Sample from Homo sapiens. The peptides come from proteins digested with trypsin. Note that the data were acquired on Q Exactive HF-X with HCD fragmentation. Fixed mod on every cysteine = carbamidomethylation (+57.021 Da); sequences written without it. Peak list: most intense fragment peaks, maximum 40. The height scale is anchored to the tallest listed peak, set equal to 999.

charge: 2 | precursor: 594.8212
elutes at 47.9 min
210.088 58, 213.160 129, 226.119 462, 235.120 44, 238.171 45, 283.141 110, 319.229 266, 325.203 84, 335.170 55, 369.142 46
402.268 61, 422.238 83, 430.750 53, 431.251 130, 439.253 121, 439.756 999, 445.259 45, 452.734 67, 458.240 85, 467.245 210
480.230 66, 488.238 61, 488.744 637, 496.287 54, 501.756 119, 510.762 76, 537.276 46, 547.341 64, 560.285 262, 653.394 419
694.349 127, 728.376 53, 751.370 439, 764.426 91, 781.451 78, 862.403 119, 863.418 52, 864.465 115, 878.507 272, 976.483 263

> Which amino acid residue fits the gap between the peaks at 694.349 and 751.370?
The gap equals 57.021 and corresponds to glycine (G), which has a residue mass of 57.021.

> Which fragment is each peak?
y3 +PAK[Label:2H(4)]	319.229
y6 +PPT[Phospho]	694.349
y7 +G	751.370
y9 +PQ	976.483
y9 2+	488.744
b2 +VL	213.160
y4-H3PO4	402.268
y7-H3PO4	653.394
y8-H3PO4	781.451
y8-NH3	862.403
y9-H3PO4	878.507
y9-H3PO4 2+	439.756
y9-NH3 2+	480.230
internal PQ	226.119
internal PQG	283.141

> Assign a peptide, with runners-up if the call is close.
VLPQGPPT[Phospho]PAK[Label:2H(4)]
ID confidence: 99%
Competing matches: none

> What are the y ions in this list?
y3, y6, y7 and y9.

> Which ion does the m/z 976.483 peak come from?
m/z 976.483 is labelled y9, which refers to the last 9 residues (PQGPPTPAK), charge 1+.